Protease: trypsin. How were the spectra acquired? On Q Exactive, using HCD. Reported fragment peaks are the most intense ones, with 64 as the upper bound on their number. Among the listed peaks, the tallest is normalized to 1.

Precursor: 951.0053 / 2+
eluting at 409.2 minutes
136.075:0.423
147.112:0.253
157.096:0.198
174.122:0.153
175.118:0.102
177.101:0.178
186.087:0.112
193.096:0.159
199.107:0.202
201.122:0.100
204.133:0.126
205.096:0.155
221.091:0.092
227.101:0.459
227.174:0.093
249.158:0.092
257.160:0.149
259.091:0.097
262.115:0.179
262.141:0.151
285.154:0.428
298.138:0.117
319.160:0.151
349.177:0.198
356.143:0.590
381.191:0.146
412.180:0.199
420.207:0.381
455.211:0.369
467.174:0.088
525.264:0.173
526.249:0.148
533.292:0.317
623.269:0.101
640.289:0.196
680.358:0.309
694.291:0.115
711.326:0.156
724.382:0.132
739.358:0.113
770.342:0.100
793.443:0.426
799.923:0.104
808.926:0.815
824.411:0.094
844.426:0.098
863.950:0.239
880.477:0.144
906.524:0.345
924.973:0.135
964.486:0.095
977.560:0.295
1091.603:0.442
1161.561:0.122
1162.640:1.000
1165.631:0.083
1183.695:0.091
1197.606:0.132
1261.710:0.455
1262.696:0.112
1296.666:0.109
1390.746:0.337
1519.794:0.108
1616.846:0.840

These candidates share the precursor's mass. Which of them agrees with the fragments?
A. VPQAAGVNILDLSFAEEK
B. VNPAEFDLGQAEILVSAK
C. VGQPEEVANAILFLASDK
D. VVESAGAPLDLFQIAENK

C - VGQPEEVANAILFLASDK. Matches (b and y ions) = 1 for A, 3 for B, 19 for C and 1 for D.

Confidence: confident
Labelled peaks:
147.112	y_1
157.096	b_2
186.087	internal-GQ
199.107	internal-PE-CO
227.101	internal-PE
227.174	internal-IL
257.160	a_3
259.091	internal-EE
262.141	y_2
285.154	b_3
356.143	internal-PEE
412.180	internal-GQPE
420.207	y_4
455.211	internal-PEEV
526.249	internal-PEEVA
533.292	y_5
623.269	b_6-NH3
640.289	b_6
680.358	y_6
739.358	b_7
793.443	y_7
799.923	y_15-H2O^2
808.926	y_15^2
863.950	y_16-H2O^2
906.524	y_8
977.560	y_9
1091.603	y_10
1162.640	y_11
1261.710	y_12
1390.746	y_13
1519.794	y_14
1616.846	y_15